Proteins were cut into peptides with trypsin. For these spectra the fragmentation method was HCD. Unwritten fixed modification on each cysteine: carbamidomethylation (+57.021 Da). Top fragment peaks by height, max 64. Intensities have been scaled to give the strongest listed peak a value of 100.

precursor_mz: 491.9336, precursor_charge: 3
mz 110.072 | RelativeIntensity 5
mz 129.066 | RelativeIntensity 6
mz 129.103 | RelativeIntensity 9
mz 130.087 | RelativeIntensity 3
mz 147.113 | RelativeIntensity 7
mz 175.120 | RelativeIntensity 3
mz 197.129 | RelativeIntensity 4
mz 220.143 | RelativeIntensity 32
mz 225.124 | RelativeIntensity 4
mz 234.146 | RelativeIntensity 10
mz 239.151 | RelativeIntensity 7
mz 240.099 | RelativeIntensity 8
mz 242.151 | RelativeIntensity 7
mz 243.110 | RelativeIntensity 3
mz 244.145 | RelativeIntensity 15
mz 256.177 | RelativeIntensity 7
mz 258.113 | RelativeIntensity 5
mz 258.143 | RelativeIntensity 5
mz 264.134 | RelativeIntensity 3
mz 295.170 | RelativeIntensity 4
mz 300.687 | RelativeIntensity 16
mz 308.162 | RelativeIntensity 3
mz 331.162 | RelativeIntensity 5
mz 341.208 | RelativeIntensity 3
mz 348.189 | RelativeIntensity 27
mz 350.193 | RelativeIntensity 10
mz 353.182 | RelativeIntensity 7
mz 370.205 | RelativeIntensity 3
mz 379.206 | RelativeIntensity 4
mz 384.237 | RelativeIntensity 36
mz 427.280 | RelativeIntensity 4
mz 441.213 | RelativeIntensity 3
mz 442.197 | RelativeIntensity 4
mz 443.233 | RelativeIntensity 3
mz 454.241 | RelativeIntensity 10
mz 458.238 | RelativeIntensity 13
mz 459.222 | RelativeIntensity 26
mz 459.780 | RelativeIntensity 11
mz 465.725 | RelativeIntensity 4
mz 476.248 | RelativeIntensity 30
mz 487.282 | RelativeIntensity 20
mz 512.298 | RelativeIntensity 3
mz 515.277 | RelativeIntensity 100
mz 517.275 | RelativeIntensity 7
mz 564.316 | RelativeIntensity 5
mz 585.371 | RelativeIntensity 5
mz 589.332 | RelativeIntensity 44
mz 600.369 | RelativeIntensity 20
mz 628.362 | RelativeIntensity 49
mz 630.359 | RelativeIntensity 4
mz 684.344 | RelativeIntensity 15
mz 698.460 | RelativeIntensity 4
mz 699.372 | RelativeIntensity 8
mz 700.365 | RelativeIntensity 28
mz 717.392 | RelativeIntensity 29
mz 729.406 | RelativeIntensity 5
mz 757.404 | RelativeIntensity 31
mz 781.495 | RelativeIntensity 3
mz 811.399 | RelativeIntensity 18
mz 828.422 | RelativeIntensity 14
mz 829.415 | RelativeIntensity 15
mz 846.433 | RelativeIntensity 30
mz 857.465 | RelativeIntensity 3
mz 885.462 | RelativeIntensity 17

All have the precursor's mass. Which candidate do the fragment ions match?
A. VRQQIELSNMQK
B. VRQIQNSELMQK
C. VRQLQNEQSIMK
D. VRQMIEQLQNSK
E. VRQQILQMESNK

D fits best. Matched b and y ions per candidate: 4 for A, 3 for B, 3 for C, 17 for D and 5 for E.

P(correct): 99%
Annotated peaks:
* 129.103 = y1-H2O
* 130.087 = y1-NH3
* 147.113 = y1
* 234.146 = y2
* 239.151 = b2-NH3
* 242.151 = int QL
* 243.110 = int QN
* 256.177 = b2
* 258.143 = b4 2+
* 295.170 = y5 2+
* 331.162 = y3-NH3
* 348.189 = y3
* 350.193 = y6-H2O 2+
* 370.205 = b6-H2O 2+
* 379.206 = b6 2+
* 384.237 = b3
* 443.233 = b7 2+
* 458.238 = y4-H2O
* 459.222 = y4-NH3
* 476.248 = y4
* 487.282 = a4
* 515.277 = b4
* 589.332 = y5
* 600.369 = a5
* 628.362 = b5
* 700.365 = y6-NH3
* 717.392 = y6
* 729.406 = a6
* 757.404 = b6
* 828.422 = y7-H2O
* 829.415 = y7-NH3
* 846.433 = y7
* 857.465 = a7
* 885.462 = b7